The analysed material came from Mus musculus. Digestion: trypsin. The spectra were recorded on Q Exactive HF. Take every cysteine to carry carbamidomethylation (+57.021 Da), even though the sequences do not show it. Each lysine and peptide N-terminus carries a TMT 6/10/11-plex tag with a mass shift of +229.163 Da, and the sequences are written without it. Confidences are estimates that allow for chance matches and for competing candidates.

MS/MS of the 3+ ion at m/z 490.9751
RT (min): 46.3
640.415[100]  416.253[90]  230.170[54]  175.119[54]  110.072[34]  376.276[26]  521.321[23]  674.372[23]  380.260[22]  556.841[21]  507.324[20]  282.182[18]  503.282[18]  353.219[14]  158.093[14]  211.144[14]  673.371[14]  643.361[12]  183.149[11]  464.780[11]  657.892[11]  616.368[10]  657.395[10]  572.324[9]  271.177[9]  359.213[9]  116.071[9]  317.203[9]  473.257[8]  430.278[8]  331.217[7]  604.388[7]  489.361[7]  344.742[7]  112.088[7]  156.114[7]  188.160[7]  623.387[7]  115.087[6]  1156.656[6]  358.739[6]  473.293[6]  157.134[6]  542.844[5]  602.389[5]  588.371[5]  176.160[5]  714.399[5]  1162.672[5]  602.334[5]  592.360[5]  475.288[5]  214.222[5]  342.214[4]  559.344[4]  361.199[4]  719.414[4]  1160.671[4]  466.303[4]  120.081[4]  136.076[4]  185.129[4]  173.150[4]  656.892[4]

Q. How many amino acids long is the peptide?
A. It has 9 residues.

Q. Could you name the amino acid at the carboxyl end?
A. The residue is arginine (R).

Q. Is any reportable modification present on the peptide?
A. No, nothing to report.

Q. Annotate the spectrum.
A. 112.088: R-NH3 immonium, 157.134: int. LA-CO, 158.093: y1-NH3, 175.119: y1, 183.149: int. PL-CO, 185.129: int. LA, 211.144: int. PL, 230.170: cleaved tag, 271.177: y2-NH3, 282.182: int. PLA, 331.217: a1, 342.214: y3-NH3, 353.219: int. PLAA, 358.739: b2^2+, 359.213: b1, 416.253: b3^2+, 430.278: y4, 464.780: b4^2+, 466.303: int. PLAAL, 473.293: int. KD, 521.321: b5^2+, 556.841: b6^2+, 592.360: b7^2+, 623.387: y6-NH3, 640.415: y6

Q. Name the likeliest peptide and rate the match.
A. EKDPLAALR [0.99]

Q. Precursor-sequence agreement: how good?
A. Against the calculated m/z of 490.9730, the error is +4.3 ppm.

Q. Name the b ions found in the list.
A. b1, b2, b3, b4, b5, b6 and b7.